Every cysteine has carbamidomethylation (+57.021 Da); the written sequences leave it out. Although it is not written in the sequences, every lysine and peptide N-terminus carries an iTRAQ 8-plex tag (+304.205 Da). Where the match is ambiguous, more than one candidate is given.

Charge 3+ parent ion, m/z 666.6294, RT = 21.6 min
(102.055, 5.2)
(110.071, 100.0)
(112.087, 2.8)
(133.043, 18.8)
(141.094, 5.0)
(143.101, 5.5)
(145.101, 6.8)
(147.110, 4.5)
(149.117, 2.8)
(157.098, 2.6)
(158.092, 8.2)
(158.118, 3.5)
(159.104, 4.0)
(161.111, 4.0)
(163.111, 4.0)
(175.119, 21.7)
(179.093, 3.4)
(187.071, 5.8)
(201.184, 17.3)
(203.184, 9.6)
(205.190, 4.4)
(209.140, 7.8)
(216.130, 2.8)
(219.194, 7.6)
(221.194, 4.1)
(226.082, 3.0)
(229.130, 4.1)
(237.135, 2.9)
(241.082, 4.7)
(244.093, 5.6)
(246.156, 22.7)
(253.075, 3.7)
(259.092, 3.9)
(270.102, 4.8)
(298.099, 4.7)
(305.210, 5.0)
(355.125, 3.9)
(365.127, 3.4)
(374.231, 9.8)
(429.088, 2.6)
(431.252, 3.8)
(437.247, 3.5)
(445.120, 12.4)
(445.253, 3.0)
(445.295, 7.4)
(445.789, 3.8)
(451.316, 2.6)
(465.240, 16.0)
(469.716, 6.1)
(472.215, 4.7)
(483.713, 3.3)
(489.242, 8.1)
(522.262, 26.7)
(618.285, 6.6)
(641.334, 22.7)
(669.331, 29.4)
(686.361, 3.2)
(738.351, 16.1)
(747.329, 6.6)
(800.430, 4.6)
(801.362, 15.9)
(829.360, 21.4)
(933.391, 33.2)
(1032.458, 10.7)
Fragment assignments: imm(E) = 102.055, imm(H) = 110.071, imm(R-NH3) = 112.087, imm(C(cam)) = 133.043, int. VG = 157.098, y1-NH3 = 158.092, y1 = 175.119, int. GE = 187.071, int. HV-CO = 209.140, int. EN-H2O = 226.082, y2-NH3 = 229.130, int. HV = 237.135, int. EE-H2O = 241.082, int. EN = 244.093, y2 = 246.156, int. EE = 259.092, int. CH-CO = 270.102, int. CH = 298.099, intact tag = 305.210, int. GFC = 365.127, a1 = 437.247, b1 = 465.240, y4-NH3 = 472.215, b5++ = 483.713, y4 = 489.242, b2 = 522.262, y5 = 618.285, a3 = 641.334, b3 = 669.331, y6 = 747.329, a4 = 801.362, b4 = 829.360, y8 = 933.391, y9 = 1032.458
Top candidate: CGFCHVGEEENEAR
Est. probability: 99%
Other candidates: none close
Mods: only the fixed ones | Calculated mass: 1996.8674 Da | Precursor mass error: -0.5 ppm | Intensity explained: 72% | Bond coverage: 11 of 13 | From protein: PHD finger protein 6 (Phf6, A6KUK6) | Order not fixed by the main ion series: G7-E8, N11-E12

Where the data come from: The analysed material came from Rattus rattus. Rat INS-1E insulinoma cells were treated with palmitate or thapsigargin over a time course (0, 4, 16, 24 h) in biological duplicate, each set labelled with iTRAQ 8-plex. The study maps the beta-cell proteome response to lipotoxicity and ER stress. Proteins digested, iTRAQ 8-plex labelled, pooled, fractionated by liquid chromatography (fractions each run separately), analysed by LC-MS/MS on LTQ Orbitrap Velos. Sample details: material: INS-1E insulinoma cells; strain: INS-1E. Peptides were produced with trypsin as the protease. Acquired on LTQ Orbitrap Velos with HCD.